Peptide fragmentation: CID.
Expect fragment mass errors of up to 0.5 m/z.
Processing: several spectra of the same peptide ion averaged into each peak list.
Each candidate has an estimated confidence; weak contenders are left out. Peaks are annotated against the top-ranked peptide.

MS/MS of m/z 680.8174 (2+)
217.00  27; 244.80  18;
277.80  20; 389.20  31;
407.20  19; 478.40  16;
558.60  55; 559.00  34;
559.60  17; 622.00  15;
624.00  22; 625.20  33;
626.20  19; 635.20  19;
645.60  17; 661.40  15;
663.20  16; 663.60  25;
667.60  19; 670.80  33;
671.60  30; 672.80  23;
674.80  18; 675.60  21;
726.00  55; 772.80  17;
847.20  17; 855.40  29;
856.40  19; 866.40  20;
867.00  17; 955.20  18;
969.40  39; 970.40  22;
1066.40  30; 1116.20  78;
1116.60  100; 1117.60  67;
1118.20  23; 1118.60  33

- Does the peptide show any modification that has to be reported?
  No reportable modification.

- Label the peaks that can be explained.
  407.20: y(3), 625.20: y(5), 726.00: y(6), 855.40: y(7), 969.40: y(8), 1116.60: y(9), 558.60: y(9)²⁺, 244.80: b(2), 635.20: b(5), 866.40: b(7)-NH3, 1066.40: b(9)-NH3, 217.00: a(2), 856.40: y(7) isotope, 970.40: y(8) isotope, 1117.60: y(9) isotope

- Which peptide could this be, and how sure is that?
  IMFNETFAEMK
Estimated probability: 99%
Alternative assignments: nothing close

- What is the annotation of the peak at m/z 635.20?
  The ion b(5) gives the peak at m/z 635.20; it corresponds to the first 5 residues (IMFNE), charge 1+.

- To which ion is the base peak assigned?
  The annotation at m/z 1116.60 is y(9), which stands for the last 9 residues (FNETFAEMK), charge 1+.

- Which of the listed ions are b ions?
  b2 and b5.

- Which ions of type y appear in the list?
  y3, y5, y6, y7, y8 and y9.